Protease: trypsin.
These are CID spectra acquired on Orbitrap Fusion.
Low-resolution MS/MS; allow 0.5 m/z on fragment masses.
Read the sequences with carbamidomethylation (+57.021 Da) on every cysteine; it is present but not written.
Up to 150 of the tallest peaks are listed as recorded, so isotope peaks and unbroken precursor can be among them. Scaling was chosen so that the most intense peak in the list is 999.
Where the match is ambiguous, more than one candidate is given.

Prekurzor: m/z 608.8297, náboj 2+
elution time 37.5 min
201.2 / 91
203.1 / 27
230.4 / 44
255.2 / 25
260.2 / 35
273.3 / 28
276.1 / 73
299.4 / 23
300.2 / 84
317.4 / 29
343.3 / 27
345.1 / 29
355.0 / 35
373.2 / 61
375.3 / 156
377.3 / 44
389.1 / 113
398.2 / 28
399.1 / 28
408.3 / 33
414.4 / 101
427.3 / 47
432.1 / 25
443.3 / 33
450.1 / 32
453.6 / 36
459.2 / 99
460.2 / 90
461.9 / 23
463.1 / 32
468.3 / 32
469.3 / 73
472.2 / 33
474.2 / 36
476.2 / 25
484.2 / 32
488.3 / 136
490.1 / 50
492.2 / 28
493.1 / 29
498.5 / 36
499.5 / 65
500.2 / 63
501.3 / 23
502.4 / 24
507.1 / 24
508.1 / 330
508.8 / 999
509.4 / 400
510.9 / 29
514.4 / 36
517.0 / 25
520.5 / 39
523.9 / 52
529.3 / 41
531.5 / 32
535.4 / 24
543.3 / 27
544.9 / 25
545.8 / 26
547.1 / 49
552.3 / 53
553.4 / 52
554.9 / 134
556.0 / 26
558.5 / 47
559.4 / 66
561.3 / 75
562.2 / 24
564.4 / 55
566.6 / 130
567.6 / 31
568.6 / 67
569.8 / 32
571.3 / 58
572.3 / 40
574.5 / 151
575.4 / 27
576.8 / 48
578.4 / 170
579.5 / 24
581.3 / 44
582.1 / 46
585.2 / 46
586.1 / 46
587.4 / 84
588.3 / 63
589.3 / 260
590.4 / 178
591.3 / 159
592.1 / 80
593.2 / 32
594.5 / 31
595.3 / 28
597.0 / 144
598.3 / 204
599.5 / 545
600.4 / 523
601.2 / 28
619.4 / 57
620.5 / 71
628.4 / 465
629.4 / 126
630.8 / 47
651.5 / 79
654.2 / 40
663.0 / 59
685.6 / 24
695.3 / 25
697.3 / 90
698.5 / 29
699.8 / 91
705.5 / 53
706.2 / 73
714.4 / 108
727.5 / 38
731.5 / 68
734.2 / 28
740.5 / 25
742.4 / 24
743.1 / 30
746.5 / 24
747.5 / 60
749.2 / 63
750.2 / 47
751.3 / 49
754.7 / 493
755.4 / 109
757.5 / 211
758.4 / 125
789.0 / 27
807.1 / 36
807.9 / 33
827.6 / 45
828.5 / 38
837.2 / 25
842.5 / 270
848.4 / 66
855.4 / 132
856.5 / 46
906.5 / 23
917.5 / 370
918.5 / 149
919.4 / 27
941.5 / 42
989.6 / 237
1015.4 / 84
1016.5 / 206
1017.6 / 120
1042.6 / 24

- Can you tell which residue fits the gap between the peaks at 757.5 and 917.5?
  The gap equals 160.0 and corresponds to cysteine (C) with carbamidomethylation, which has a residue mass of 160.0.

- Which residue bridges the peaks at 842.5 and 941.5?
  Gap 99.0: valine (V), residue mass 99.1.

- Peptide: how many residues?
  Residues: 11.

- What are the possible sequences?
  1. TVVCEPGVVTR (confidence 99%)

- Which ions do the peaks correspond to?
  201.2: b2, 276.1: y2, 300.2: b3, 375.3: y3, 459.2: y8^2, 508.8: y9^2, 589.3: b5, 599.5: precursor-H2O^2, 628.4: y6, 629.4: y6 iso1, 757.5: y7, 758.4: y7 iso1, 842.5: b8, 917.5: y8, 918.5: y8 iso1, 941.5: b9, 1016.5: y9, 1017.6: y9 iso1, 1042.6: b10